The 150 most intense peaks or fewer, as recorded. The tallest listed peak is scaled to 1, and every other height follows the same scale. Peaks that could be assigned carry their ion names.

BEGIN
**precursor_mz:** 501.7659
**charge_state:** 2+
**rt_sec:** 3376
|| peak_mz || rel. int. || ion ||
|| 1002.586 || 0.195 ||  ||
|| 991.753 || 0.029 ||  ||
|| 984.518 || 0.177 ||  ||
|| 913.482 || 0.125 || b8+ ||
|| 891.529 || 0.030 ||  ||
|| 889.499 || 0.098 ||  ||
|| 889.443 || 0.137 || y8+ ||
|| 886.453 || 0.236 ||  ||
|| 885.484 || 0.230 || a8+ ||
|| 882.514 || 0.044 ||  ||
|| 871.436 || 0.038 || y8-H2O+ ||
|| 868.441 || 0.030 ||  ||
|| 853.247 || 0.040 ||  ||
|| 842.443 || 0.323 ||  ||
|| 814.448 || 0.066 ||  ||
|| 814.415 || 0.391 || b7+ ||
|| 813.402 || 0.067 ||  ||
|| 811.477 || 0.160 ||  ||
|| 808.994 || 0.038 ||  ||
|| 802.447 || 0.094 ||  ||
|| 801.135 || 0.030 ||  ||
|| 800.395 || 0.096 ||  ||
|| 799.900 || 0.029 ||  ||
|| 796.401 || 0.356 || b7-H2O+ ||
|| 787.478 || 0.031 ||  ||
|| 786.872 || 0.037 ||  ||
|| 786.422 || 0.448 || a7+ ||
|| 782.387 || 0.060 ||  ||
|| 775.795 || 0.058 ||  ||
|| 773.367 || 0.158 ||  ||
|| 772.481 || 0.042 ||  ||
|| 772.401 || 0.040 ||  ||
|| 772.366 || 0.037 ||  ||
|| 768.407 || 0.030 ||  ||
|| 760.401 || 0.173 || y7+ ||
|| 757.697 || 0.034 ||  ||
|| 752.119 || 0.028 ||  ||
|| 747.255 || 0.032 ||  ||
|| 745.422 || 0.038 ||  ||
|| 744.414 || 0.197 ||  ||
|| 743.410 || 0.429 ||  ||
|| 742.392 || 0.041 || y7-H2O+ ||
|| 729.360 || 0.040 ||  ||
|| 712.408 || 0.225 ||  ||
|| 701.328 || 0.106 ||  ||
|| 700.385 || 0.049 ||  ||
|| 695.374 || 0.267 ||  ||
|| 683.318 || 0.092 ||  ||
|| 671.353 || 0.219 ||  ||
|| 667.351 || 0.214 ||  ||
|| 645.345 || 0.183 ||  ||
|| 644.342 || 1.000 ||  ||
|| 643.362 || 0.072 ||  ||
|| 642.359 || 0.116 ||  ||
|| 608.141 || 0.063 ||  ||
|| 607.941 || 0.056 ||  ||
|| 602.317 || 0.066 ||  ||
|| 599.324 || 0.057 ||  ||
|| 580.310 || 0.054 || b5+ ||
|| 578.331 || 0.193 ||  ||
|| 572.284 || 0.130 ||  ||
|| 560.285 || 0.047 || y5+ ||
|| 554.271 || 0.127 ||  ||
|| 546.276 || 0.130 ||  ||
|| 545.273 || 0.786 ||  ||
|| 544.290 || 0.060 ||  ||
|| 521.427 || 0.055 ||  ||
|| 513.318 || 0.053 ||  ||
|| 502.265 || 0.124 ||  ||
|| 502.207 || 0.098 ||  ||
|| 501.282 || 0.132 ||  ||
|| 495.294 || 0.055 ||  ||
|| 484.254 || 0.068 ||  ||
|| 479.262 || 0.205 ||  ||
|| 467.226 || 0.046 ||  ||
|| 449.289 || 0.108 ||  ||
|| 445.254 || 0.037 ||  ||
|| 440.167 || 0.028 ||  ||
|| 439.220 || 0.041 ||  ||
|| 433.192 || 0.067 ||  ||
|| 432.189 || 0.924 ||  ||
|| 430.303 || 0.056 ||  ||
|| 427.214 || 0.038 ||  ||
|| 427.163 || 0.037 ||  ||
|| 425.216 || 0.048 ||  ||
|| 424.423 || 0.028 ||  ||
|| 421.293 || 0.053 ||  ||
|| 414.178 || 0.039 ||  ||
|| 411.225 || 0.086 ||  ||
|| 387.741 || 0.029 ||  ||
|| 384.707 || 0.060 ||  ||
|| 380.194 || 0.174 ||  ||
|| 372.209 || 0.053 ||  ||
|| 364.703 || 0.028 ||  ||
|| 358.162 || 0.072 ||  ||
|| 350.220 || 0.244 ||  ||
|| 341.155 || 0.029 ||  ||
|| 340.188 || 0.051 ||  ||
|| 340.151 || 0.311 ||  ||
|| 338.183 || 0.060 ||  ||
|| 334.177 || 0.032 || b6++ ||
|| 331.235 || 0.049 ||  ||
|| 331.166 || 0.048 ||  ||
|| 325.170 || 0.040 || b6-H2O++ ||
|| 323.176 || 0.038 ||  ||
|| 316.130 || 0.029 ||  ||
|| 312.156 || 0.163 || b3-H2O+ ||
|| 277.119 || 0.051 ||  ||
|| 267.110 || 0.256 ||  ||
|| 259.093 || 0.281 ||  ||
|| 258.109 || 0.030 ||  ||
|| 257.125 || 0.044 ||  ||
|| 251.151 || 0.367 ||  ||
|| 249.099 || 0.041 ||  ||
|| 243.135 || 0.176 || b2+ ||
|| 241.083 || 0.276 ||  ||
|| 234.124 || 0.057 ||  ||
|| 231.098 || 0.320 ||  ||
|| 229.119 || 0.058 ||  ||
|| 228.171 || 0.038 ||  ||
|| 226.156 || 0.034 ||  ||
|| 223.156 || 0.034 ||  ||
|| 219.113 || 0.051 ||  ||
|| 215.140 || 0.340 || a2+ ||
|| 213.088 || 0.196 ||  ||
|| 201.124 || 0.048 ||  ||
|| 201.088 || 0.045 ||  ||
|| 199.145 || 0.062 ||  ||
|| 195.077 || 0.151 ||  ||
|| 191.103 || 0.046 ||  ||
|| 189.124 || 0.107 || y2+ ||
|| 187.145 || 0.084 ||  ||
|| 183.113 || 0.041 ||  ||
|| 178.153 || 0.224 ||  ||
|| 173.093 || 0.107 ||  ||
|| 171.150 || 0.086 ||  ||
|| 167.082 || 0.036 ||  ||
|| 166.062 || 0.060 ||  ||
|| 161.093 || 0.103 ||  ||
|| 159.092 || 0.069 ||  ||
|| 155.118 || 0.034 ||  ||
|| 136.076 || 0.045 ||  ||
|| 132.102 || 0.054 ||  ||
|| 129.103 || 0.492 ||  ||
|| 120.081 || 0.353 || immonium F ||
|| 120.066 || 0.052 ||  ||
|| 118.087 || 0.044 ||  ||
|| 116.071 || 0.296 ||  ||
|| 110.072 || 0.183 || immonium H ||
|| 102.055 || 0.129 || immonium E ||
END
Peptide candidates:
1) LESLHSFVA | secure
Modifications: none | Chemical formula: C46H71N11O14 | Calculated monoisotopic mass: 1001.5182 Da | Error: -0.9 ppm | Cleavages seen: 7 of 8 | Source protein: Plectin (PLEC, Q15149) | Neutral mass: 1001.517 Da

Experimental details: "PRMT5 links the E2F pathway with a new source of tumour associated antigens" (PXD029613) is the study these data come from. Source species: Homo sapiens. Sample conditions: strain: HCT116; material: colon cancer cells. Was there a digestion step? No, the peptides were measured without protease treatment. Acquisition was done on Orbitrap Fusion Lumos.